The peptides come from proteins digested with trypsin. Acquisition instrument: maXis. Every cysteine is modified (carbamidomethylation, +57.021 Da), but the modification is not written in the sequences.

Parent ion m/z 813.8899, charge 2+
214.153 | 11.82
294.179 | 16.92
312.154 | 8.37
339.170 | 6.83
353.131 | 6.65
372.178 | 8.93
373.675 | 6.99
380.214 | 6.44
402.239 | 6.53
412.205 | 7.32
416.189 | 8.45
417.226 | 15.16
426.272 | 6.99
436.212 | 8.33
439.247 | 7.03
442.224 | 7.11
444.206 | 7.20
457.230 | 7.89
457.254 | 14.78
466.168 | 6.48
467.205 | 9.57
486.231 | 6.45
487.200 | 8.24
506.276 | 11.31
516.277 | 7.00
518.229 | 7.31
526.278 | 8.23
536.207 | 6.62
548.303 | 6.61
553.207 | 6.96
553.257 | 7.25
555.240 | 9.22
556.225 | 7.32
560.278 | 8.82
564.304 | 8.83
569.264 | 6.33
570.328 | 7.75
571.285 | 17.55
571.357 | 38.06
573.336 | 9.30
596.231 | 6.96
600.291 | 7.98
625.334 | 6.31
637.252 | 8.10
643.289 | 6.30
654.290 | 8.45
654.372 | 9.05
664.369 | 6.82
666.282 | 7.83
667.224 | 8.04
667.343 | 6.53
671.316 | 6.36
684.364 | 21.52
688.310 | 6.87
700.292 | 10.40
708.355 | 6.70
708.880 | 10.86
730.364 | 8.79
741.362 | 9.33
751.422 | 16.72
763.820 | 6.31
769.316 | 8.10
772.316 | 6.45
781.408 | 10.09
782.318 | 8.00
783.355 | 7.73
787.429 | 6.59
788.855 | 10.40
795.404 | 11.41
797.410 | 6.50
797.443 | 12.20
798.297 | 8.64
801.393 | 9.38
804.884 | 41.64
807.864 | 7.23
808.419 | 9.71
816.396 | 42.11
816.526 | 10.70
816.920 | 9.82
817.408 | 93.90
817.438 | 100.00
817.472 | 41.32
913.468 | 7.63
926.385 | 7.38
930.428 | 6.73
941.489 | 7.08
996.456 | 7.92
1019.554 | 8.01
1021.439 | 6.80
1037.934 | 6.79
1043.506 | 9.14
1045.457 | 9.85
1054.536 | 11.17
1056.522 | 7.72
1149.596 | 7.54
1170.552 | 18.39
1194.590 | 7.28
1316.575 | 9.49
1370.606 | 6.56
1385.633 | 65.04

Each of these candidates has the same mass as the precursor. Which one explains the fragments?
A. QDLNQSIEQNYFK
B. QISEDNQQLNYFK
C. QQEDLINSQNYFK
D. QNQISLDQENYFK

The answer is B, QISEDNQQLNYFK. b and y ions matched: 4 for A, 6 for B, 3 for C and 4 for D.

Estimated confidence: very high
Assignments: 1385.633 [y(11)] | 804.884 [prec-H2O++] | 684.364 [y(5)] | 1170.552 [b(10)] | 571.285 [y(4)] | 294.179 [y(2)] | 214.153 [a(2)] | 795.404 [y(6)-NH3] | 1054.536 [y(8)] | 1316.575 [b(11)-NH3] | 741.362 [y(12)-NH3++] | 555.240 [b(5)-H2O] | 312.154 [b(3)-NH3] | 926.385 [b(8)-NH3] | 556.225 [b(5)-NH3] | 667.343 [y(5)-NH3]